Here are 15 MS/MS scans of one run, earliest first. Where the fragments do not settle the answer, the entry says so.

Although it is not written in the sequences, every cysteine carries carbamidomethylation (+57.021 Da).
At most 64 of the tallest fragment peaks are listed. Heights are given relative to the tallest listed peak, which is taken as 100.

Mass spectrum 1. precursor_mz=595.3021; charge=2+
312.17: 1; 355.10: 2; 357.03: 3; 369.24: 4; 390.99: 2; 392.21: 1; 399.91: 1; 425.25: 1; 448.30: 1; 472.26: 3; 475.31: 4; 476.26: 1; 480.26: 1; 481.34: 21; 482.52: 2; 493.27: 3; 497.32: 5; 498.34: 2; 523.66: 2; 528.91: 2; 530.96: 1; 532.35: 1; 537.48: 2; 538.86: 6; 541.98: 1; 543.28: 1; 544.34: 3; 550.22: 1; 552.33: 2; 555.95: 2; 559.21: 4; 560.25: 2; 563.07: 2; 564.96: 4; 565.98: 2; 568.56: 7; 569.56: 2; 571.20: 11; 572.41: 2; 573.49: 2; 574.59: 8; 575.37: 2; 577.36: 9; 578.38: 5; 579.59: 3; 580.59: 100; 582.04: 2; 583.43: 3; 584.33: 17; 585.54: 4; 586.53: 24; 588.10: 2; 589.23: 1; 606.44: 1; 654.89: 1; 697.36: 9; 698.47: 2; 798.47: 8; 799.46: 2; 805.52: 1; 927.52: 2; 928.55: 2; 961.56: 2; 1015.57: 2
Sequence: LN(deam)YTLSQGHR 99%
Theoretical neutral mass: 1188.5887 Da; Protein match: Aminopeptidase N (ANPEP, P15144); Protein's organism: Homo sapiens; Measured neutral mass: 1188.590 Da; Stretches of unproven order: G8-H9
Marked peaks:
| m/z | ion |
|---|---|
| 369.24 | y3 |
| 497.32 | y4 |
| 584.33 | y5 |
| 697.36 | y6 |
| 798.47 | y7 |
| 961.56 | y8 |
| 481.34 | y8^2 |
| 538.86 | y9^2 |
| 493.27 | b4 |
| 1015.57 | b9 |
| 475.31 | b4-H2O |
| 586.53 | precursor-H2O^2 |
| 498.34 | y4 M+1 |
| 698.47 | y6 M+1 |
| 799.46 | y7 M+1 |

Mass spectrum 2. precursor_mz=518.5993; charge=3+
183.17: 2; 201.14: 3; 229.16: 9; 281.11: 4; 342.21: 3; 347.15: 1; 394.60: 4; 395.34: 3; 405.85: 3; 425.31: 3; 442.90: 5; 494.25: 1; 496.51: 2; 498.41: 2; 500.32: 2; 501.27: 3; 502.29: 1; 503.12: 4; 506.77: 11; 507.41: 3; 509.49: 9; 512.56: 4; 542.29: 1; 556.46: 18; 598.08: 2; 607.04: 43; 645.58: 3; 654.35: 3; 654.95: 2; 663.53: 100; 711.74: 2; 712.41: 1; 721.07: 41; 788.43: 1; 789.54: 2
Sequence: IN(deam)ITVSDVNDHTPK 98%
Theoretical neutral mass: 1552.7733 Da; Protein match: Protocadherin Fat 4 (FAT4, Q6V0I7); Protein's organism: Homo sapiens; Measured neutral mass: 1552.776 Da; Stretches of unproven order: S6-D7, V8-K14
Marked peaks:
| m/z | ion |
|---|---|
| 405.85 | y7^2 |
| 506.77 | y9^2 |
| 556.46 | y10^2 |
| 607.04 | y11^2 |
| 663.53 | y12^2 |
| 721.07 | y13^2 |
| 229.16 | b2 |
| 342.21 | b3 |
| 542.29 | b5 |
| 425.31 | b4-H2O |
| 201.14 | a2 |

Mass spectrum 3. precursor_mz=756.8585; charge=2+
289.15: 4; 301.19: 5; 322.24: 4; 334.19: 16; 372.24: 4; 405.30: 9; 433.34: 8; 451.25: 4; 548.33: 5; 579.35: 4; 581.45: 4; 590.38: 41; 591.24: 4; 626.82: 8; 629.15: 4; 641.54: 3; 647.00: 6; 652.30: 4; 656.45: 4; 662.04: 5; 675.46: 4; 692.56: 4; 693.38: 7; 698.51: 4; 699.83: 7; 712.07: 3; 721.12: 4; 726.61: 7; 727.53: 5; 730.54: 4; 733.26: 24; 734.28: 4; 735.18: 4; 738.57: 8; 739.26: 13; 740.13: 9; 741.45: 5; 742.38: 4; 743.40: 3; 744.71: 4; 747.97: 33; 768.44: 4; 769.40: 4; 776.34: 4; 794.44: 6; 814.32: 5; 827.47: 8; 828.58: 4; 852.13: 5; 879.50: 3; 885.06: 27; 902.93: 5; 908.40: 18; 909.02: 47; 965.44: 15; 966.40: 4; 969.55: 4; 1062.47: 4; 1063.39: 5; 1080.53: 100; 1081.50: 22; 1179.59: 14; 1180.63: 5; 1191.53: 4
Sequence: YGIVN(deam)GNTNQEFR 99%
Theoretical neutral mass: 1511.7005 Da; Protein match: Protocadherin Fat 4 (FAT4, Q6V0I7); Protein's organism: Homo sapiens; Measured neutral mass: 1511.702 Da; Stretches of unproven order: Y1-G2, F12-R13
Marked peaks:
| m/z | ion |
|---|---|
| 322.24 | y2 |
| 451.25 | y3 |
| 579.35 | y4 |
| 693.38 | y5 |
| 794.44 | y6 |
| 908.40 | y7 |
| 965.44 | y8 |
| 1080.53 | y9 |
| 1179.59 | y10 |
| 590.38 | y10^2 |
| 647.00 | y11^2 |
| 334.19 | b3 |
| 433.34 | b4 |
| 548.33 | b5 |
| 1191.53 | b11 |
| 776.34 | y6-H2O |
| 1063.39 | y9-NH3 |
| 405.30 | a4 |
| 747.97 | precursor-H2O^2 |
| 966.40 | y8 M+1 |
| 1081.50 | y9 M+1 |
| 1180.63 | y10 M+1 |

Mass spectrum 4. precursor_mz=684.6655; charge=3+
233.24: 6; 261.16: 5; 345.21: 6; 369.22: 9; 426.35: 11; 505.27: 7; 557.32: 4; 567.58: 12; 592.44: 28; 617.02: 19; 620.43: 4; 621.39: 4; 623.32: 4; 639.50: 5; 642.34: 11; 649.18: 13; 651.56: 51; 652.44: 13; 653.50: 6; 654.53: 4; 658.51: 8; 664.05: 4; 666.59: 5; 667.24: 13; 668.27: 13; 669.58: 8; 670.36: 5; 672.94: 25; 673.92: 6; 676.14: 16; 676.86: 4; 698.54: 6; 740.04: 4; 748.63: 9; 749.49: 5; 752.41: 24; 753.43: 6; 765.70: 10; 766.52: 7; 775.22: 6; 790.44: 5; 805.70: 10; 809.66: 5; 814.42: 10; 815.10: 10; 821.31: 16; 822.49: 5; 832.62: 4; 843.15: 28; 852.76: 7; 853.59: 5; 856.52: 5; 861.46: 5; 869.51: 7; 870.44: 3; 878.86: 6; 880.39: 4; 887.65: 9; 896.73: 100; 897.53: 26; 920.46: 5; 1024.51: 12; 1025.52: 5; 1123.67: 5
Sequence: FLSSSPHLPPSSYFN(deam)ASGR 90%
Theoretical neutral mass: 2050.9749 Da; Protein match: Tripeptidyl-peptidase 1 (TPP1, O14773); Protein's organism: Homo sapiens; Measured neutral mass: 2050.975 Da; Stretches of unproven order: F1-L2, S5-H7, P9-F14, N15-R19
Marked peaks:
| m/z | ion |
|---|---|
| 505.27 | y5 |
| 592.44 | y11^2 |
| 649.18 | y12^2 |
| 809.66 | y15^2 |
| 896.73 | y17^2 |
| 261.16 | b2 |
| 869.51 | b8 |
| 887.65 | y17-H2O^2 |
| 233.24 | a2 |
| 765.70 | y14^2 or b14-H2O^2 |
| 870.44 | b8 M+1 |

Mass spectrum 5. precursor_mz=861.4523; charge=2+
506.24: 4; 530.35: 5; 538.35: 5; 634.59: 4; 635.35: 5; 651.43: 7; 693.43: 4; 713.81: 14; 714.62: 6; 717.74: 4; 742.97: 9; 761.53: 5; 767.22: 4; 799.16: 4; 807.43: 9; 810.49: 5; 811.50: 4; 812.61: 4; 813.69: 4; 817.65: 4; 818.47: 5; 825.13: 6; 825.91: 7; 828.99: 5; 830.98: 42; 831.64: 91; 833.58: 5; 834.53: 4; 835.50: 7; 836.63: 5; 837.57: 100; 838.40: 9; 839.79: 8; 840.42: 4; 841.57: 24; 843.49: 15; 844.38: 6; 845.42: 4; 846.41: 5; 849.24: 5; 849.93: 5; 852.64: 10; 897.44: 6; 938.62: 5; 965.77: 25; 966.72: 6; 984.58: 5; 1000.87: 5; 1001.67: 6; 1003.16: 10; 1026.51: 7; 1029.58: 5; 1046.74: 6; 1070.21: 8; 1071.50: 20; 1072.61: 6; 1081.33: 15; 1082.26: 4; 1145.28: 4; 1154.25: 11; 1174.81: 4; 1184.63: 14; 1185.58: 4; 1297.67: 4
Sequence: SLSHLLSQYYGAGVAR 90%
Theoretical neutral mass: 1720.8897 Da; Protein match: N-acetylmuramoyl-L-alanine amidase (PGLYRP2, Q96PD5); Protein's organism: Homo sapiens; Measured neutral mass: 1720.890 Da; Stretches of unproven order: S1-H4, Q8-Y9, G11-R16
Marked peaks:
| m/z | ion |
|---|---|
| 530.35 | y6 |
| 693.43 | y7 |
| 984.58 | y9 |
| 1071.50 | y10 |
| 1184.63 | y11 |
| 1297.67 | y12 |
| 538.35 | b5 |
| 651.43 | b6 |
| 1029.58 | b9 |
| 852.64 | precursor-H2O^2 |
| 1072.61 | y10 M+1 |
| 1185.58 | y11 M+1 |

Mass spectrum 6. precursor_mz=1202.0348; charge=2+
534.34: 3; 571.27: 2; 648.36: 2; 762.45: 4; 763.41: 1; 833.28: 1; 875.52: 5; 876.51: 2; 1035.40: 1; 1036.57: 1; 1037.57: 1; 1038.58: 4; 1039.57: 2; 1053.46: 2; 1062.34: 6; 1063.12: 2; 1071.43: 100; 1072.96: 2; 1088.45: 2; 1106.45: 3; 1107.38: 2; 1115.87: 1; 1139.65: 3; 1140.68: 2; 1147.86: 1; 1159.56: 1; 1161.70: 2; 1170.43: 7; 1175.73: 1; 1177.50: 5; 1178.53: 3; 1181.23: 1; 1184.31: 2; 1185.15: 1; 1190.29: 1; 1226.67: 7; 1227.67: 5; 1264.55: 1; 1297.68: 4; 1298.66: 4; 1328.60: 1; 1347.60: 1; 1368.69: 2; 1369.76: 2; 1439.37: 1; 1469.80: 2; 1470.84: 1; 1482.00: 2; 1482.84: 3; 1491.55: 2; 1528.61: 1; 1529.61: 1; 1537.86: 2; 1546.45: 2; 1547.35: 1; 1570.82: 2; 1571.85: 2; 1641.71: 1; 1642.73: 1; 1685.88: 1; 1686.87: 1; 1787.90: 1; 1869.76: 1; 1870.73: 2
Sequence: M(ox)DPPCTN(deam)TTAASTYLNNPYVR 95%
Theoretical neutral mass: 2402.0519 Da; Protein match: Lysosomal protective protein (CTSA, P10619); Protein's organism: Homo sapiens; Measured neutral mass: 2402.055 Da; Stretches of unproven order: M1-D2, P3-T9, P18-R21
Marked peaks:
| m/z | ion |
|---|---|
| 534.34 | y4 |
| 648.36 | y5 |
| 762.45 | y6 |
| 875.52 | y7 |
| 1038.58 | y8 |
| 1139.65 | y9 |
| 1226.67 | y10 |
| 1297.68 | y11 |
| 1368.69 | y12 |
| 1071.43 | y19^2 |
| 1106.45 | b10 |
| 1177.50 | b11 |
| 1264.55 | b12 |
| 1528.61 | b14 |
| 1641.71 | b15 |
| 1869.76 | b17 |
| 1088.45 | b10-H2O |
| 763.41 | y6 M+1 |
| 876.51 | y7 M+1 |
| 1039.57 | y8 M+1 |
| 1107.38 | b10 M+1 |
| 1140.68 | y9 M+1 |
| 1178.53 | b11 M+1 |
| 1227.67 | y10 M+1 |
| 1298.66 | y11 M+1 |
| 1529.61 | b14 M+1 |
| 1642.73 | b15 M+1 |
| 1870.73 | b17 M+1 |

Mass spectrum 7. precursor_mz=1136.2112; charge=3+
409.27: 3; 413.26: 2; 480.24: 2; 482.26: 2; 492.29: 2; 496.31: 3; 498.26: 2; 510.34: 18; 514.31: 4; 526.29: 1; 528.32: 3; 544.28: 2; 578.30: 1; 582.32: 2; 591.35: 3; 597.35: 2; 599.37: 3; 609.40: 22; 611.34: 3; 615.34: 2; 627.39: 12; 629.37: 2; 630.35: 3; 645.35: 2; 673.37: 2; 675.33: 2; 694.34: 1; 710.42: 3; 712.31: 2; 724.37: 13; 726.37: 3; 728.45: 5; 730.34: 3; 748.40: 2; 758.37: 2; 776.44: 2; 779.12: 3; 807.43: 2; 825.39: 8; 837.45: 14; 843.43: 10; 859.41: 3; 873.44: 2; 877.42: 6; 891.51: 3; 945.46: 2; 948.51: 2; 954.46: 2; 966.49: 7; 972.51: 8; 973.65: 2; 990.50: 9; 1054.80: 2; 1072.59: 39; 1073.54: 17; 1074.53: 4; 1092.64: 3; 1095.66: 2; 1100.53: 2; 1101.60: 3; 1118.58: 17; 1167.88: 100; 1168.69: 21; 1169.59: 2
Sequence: EGLEIVKM(ox)VMISLEGEDGLDEIYSFSESLR picked at isotope +2 25%; alternatively EGLEIVKMVM(ox)ISLEGEDGLDEIYSFSESLR picked at isotope +2 15%; alternatively GLNQDSTDSKTLQEQM(ox)DELLQQCFLHALK 15%; alternatively another sequence or form 45%
Measured neutral mass: 3405.612 Da (M+2 peak)
Marked peaks, taking the likeliest candidate:
| m/z | ion |
|---|---|
| 591.35 | y5 |
| 825.39 | y7 |
| 413.26 | y7^2 |
| 1101.60 | y9 |
| 630.35 | b11^2 |
| 807.43 | y7-H2O |
| 1118.58 | a10 |

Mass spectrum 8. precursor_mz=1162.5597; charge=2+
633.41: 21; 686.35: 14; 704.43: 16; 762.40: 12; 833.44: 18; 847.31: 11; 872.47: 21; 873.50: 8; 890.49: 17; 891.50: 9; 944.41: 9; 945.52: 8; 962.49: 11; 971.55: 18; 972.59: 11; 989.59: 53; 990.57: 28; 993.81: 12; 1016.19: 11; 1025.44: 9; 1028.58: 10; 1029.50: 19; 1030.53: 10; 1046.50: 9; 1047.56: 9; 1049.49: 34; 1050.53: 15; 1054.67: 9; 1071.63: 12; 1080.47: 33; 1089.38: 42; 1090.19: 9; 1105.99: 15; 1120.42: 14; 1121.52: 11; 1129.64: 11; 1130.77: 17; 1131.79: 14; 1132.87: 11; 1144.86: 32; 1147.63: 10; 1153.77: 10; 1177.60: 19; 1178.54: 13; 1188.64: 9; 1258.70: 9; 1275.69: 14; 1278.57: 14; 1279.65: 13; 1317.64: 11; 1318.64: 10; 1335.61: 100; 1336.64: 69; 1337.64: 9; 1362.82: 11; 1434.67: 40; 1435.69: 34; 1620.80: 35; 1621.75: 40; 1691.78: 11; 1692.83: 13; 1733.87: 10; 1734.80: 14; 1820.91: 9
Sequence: TPSAAYLWVGTGASEAEKTGAQE 99%
Theoretical neutral mass: 2323.0968 Da; Protein match: Gelsolin (GSN, P06396); Protein's organism: Homo sapiens; Measured neutral mass: 2323.105 Da; Stretches of unproven order: T1-Y6, K18-Q22
Marked peaks:
| m/z | ion |
|---|---|
| 633.41 | y6 |
| 762.40 | y7 |
| 833.44 | y8 |
| 962.49 | y9 |
| 1049.49 | y10 |
| 1120.42 | y11 |
| 1177.60 | y12 |
| 1278.57 | y13 |
| 1335.61 | y14 |
| 1434.67 | y15 |
| 1620.80 | y16 |
| 1733.87 | y17 |
| 704.43 | b7 |
| 890.49 | b8 |
| 989.59 | b9 |
| 1046.50 | b10 |
| 1147.63 | b11 |
| 1275.69 | b13 |
| 1362.82 | b14 |
| 1691.78 | b17 |
| 1089.38 | b22^2 |
| 1317.64 | y14-H2O |
| 686.35 | b7-H2O |
| 872.47 | b8-H2O |
| 971.55 | b9-H2O |
| 1028.58 | b10-H2O |
| 1129.64 | b11-H2O |
| 1153.77 | precursor-H2O^2 |
| 873.50 | b8-H2O M+1 |
| 891.50 | b8 M+1 |
| 972.59 | b9-H2O M+1 |
| 990.57 | b9 M+1 |
| 1050.53 | y10 M+1 |
| 1121.52 | y11 M+1 |
| 1178.54 | y12 M+1 |
| 1279.65 | y13 M+1 |
| 1336.64 | y14 M+1 |
| 1435.69 | y15 M+1 |
| 1621.75 | y16 M+1 |
| 1692.83 | b17 M+1 |

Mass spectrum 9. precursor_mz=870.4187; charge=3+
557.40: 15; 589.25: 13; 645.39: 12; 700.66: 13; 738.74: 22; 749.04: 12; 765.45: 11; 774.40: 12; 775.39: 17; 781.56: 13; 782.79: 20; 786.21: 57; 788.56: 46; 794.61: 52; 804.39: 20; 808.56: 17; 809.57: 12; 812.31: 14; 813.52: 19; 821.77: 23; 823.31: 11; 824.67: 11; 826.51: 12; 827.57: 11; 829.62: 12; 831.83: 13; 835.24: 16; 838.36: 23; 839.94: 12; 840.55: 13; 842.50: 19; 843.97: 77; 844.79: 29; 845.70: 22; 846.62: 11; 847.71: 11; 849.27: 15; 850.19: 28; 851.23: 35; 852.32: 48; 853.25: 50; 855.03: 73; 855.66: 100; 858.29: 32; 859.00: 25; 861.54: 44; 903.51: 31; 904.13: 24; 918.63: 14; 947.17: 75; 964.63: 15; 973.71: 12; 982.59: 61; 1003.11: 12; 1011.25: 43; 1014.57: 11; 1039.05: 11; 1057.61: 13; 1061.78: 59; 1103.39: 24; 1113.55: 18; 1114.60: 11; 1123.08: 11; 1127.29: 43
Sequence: ARQQTFIFTDGDDPELELQGGDR picked at isotope +1 70%; alternatively another sequence or form 30%
Measured neutral mass: 2608.234 Da (M+1 peak)
Marked peaks:
| m/z | ion |
|---|---|
| 645.39 | y6 |
| 774.40 | y7 |
| 1113.55 | y10 |
| 1127.29 | y20^2 |
| 861.54 | b15^2 |
| 982.59 | b17^2 |
| 1039.05 | b18^2 |
| 1114.60 | y10 M+1 |

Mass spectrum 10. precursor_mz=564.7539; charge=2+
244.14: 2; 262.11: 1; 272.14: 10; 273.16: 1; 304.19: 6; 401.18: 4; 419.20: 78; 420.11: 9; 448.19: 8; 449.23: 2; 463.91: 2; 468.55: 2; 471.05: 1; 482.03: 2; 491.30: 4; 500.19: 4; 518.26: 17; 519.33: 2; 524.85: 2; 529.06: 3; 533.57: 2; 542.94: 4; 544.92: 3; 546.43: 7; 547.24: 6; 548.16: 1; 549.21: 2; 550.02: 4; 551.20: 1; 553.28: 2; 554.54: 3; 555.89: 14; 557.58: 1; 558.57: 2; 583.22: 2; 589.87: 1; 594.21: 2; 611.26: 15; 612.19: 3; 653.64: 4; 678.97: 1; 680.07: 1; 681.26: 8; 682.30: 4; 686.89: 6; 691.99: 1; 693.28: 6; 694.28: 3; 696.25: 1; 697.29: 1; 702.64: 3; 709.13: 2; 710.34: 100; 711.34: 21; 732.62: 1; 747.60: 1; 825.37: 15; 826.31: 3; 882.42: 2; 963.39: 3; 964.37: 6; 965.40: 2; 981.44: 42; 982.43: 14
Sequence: FNWYVDGVE 85%; alternatively NFWYVDGVE 15%
Theoretical neutral mass: 1127.4924 Da; Measured neutral mass: 1127.493 Da; Stretches of unproven order: N2-W3, G7-E9
Marked peaks, taking the likeliest candidate:
| m/z | ion |
|---|---|
| 304.19 | y3 |
| 419.20 | y4 |
| 518.26 | y5 |
| 681.26 | y6 |
| 981.44 | y8 |
| 448.19 | b3 |
| 611.26 | b4 |
| 710.34 | b5 |
| 825.37 | b6 |
| 401.18 | y4-H2O |
| 500.19 | y5-H2O |
| 594.21 | b4-NH3 |
| 693.28 | b5-NH3 |
| 555.89 | precursor-H2O^2 |
| 420.11 | y4 M+1 |
| 449.23 | b3 M+1 |
| 519.33 | y5 M+1 |
| 612.19 | b4 M+1 |
| 694.28 | b5-NH3 M+1 |
| 711.34 | b5 M+1 |
| 826.31 | b6 M+1 |
| 982.43 | y8 M+1 |

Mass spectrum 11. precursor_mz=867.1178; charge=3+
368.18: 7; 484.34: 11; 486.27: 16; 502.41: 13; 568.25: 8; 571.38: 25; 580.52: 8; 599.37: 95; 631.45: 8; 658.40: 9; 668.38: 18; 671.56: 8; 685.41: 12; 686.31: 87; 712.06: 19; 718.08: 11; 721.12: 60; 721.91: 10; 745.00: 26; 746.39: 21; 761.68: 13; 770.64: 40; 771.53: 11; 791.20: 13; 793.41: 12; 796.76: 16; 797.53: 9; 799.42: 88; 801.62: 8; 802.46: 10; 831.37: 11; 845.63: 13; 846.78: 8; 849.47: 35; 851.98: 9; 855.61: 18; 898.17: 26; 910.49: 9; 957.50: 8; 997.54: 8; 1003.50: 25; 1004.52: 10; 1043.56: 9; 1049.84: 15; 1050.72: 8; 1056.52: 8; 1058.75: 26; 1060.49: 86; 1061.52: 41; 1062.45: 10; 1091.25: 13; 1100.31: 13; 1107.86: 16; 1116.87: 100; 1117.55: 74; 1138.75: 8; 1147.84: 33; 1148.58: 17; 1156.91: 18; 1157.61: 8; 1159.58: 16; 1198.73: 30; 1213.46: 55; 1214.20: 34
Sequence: LVLGTPQSNSPFGAAVGEQN(deam)ETLIR 75%; alternatively LVLGTPQSNSPFGAAVGEQ(deam)NETLIR 15%
Protein match: FRAS1-related extracellular matrix protein 2 (FREM2, Q5SZK8); Protein's organism: Homo sapiens; Measured neutral mass: 2598.332 Da
Marked peaks, taking the likeliest candidate:
| m/z | ion |
|---|---|
| 502.41 | y4 |
| 631.45 | y5 |
| 746.39 | y6 |
| 1003.50 | y8 |
| 1060.49 | y9 |
| 1159.58 | y10 |
| 580.52 | y10^2 |
| 845.63 | y16^2 |
| 1058.75 | y20^2 |
| 484.34 | b5 |
| 910.49 | b9 |
| 997.54 | b10 |
| 685.41 | b14^2 |
| 721.12 | b15^2 |
| 770.64 | b16^2 |
| 1156.91 | b23^2 |
| 1213.46 | b24^2 |
| 1043.56 | y9-NH3 |
| 712.06 | b15-H2O^2 |
| 1091.25 | b22-H2O^2 |
| 1147.84 | b23-H2O^2 |
| 1049.84 | b21^2 or y20-H2O^2 |
| 1100.31 | b22^2 or y21-H2O^2 |
| 1004.52 | y8 M+1 |
| 1061.52 | y9 M+1 |

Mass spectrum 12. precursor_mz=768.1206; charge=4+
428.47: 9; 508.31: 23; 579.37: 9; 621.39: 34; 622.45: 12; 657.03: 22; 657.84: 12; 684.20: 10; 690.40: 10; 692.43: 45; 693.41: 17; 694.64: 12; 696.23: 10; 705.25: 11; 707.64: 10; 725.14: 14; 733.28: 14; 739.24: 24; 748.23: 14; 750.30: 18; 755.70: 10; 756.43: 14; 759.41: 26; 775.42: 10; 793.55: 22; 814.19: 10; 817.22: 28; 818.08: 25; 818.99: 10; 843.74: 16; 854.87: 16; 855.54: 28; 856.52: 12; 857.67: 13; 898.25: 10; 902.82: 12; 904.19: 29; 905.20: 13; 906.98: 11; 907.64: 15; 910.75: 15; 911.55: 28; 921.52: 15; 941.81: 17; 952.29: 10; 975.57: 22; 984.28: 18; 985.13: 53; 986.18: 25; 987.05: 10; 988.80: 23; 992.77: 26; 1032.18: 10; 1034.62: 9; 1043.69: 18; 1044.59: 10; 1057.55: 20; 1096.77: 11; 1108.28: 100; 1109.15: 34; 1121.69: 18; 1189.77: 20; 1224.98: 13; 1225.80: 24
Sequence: SKWN(deam)ITM(ox)ESYVVHTNYDEYAIFLTK 65%; alternatively SKWNITM(ox)ESYVVHTN(deam)YDEYAIFLTK 20%; alternatively another sequence or form 15%
Protein match: Protein AMBP (AMBP, P02760); Protein's organism: Homo sapiens; Measured neutral mass: 3068.453 Da
Marked peaks, taking the likeliest candidate:
| m/z | ion |
|---|---|
| 508.31 | y4 |
| 621.39 | y5 |
| 692.43 | y6 |
| 855.54 | y7 |
| 857.67 | y14^2 |
| 906.98 | y15^2 |
| 1032.18 | y17^2 |
| 1096.77 | y18^2 |
| 1043.69 | b17^2 |
| 1108.28 | b18^2 |
| 1189.77 | b19^2 |
| 1224.98 | b20^2 |
| 1034.62 | b17-H2O^2 |
| 622.45 | y5 M+1 |
| 693.41 | y6 M+1 |
| 856.52 | y7 M+1 |

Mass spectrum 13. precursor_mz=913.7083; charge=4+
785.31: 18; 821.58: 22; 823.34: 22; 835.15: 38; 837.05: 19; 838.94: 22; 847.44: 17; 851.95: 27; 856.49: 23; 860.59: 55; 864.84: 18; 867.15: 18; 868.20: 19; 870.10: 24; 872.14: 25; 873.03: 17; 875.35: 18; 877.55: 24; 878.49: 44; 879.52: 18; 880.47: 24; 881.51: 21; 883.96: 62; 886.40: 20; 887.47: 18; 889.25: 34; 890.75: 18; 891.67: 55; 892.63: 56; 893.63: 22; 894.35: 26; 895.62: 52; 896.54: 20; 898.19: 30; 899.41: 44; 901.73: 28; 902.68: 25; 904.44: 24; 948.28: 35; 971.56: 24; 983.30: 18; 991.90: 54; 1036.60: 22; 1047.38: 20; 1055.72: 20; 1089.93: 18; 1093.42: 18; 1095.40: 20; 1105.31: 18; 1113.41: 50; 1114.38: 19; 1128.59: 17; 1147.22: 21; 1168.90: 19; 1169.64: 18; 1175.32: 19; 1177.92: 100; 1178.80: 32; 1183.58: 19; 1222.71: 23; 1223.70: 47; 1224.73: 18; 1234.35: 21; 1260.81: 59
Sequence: unidentified
Measured neutral mass: 3650.804 Da

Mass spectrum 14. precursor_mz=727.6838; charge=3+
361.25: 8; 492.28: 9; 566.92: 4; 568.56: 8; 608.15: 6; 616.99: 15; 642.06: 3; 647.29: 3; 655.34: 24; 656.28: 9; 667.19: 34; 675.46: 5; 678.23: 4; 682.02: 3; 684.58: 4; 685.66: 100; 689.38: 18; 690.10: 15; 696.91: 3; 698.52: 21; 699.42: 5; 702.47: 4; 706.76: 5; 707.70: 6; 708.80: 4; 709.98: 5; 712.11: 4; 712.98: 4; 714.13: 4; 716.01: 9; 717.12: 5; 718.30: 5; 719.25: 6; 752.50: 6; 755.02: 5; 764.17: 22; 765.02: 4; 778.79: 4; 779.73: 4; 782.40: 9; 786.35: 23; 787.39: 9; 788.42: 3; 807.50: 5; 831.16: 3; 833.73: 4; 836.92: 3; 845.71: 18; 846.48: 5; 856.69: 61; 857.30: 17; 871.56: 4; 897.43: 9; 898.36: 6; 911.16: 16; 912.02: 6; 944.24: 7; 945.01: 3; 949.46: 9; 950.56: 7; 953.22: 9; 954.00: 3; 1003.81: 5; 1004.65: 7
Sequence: YILRPEVMETYMYMWR 99%
Theoretical neutral mass: 2180.0257 Da; Protein match: Mannosyl-oligosaccharide 1,2-alpha-mannosidase IA (MAN1A1, P33908); Protein's organism: Homo sapiens; Measured neutral mass: 2180.030 Da; Stretches of unproven order: Y1-I2, L3-V7, M8-T10, W15-R16
Marked peaks:
| m/z | ion |
|---|---|
| 361.25 | y2 |
| 492.28 | y3 |
| 655.34 | y4 |
| 786.35 | y5 |
| 949.46 | y6 |
| 953.22 | y14^2 |
| 871.56 | b7 |
| 616.99 | b10^2 |
| 698.52 | b11^2 |
| 764.17 | b12^2 |
| 845.71 | b13^2 |
| 911.16 | b14^2 |
| 689.38 | b11-H2O^2 |
| 656.28 | y4 M+1 |
| 787.39 | y5 M+1 |

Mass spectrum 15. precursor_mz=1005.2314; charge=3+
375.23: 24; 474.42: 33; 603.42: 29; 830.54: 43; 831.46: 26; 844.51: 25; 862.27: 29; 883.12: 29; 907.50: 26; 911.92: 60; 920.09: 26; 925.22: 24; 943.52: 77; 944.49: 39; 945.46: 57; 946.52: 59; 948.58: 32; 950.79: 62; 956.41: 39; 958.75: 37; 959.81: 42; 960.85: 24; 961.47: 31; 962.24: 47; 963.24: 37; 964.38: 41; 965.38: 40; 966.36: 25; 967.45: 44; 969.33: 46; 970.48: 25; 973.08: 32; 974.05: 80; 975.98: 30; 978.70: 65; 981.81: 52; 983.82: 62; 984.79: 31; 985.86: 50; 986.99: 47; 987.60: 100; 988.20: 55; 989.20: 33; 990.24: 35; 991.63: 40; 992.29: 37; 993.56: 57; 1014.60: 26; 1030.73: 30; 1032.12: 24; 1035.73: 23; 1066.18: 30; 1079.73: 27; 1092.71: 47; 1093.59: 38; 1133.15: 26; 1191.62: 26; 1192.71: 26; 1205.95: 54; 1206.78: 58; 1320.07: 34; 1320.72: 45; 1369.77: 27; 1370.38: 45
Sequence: YDAPGGAVVLPLVLEVEVVFTQLEVVTR picked at isotope +1 85%; alternatively another sequence or form 15%
Theoretical neutral mass: 3011.6583 Da; Protein match: FRAS1-related extracellular matrix protein 2 (FREM2, Q5SZK8); Protein's organism: Homo sapiens; Measured neutral mass: 3012.672 Da (M+1 peak); Stretches of unproven order: Y1-V9, P11-E17, Q22-L23, V26-R28
Marked peaks:
| m/z | ion |
|---|---|
| 375.23 | y3 |
| 474.42 | y4 |
| 603.42 | y5 |
| 844.51 | y7 |
| 945.46 | y8 |
| 1092.71 | y9 |
| 1035.73 | y18^2 |
| 830.54 | b9 |
| 943.52 | b10 |
| 862.27 | b17^2 |
| 911.92 | b18^2 |
| 961.47 | b19^2 |
| 1205.95 | b23^2 |
| 1320.07 | b25^2 |
| 1133.15 | y20-H2O^2 or y20-NH3^2 |
| 1191.62 | y10 or y21^2 |
| 831.46 | b9 M+1 |
| 944.49 | b10 M+1 |
| 1093.59 | y9 M+1 |

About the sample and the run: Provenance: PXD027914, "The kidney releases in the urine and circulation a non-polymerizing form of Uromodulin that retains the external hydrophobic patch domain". The sample was taken from Homo sapiens. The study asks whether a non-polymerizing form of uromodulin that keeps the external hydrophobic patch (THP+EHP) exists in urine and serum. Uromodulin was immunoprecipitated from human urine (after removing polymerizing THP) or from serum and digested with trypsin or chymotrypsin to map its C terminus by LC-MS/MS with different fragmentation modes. Recorded for this sample: method: Orbitrap Fusion Lumos, trypsin digest, CID. Proteins were proteolysed with trypsin. Fragmentation was carried out by CID. Expect fragment mass errors of up to 0.5 m/z.